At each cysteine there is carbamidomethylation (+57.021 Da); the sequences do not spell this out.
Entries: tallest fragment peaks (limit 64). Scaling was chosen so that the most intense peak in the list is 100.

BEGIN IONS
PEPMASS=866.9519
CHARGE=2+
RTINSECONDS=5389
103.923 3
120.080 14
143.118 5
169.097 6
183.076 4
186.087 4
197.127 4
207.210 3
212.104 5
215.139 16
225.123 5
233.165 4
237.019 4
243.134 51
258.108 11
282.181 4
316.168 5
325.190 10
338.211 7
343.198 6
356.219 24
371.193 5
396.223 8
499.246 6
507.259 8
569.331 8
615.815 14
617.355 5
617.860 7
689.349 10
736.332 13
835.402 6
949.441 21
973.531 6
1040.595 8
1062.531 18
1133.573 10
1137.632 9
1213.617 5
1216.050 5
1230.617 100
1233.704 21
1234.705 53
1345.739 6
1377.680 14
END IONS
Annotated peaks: y4 507.26; y6 +ND 736.33; y7 +V 835.40; y8 +N 949.44; y9 +I 1062.53; y10 +A 1133.57; y11 +P 1230.62; y11 2+ 615.82; y12 +F 1377.68; y12 2+ 689.35; b2 +EL 243.13; b3 +L 356.22; b2-H2O 225.12; b3-H2O 338.21; a2 215.14; internal-PA 169.10; internal-PAI 282.18; internal-FPA 316.17; internal-PAIN 396.22; Imm-F 120.08
Likeliest peptide: ELLFPAINVNDCVTK
Match confidence: 99%
Alternative assignments: -
Mods: only the fixed ones
Elemental formula: C77H125N19O24S
Calculated mass: 1731.8866 Da
Share of listed intensity explained: 63%
Bond coverage: 9 of 14
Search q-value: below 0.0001
Neutral mass: 1731.889 Da
Residues whose order the peaks leave open: E1-L2, N10-D11, C12-K15

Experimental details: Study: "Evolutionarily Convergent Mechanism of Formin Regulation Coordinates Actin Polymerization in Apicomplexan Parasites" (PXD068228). Organism(s): Toxoplasma gondii ME49. Experimental condition: strain: ME49; extract: in-gel tryptic digest. Peptides were generated by digestion with trypsin. Tandem mass spectra were obtained on Orbitrap Eclipse.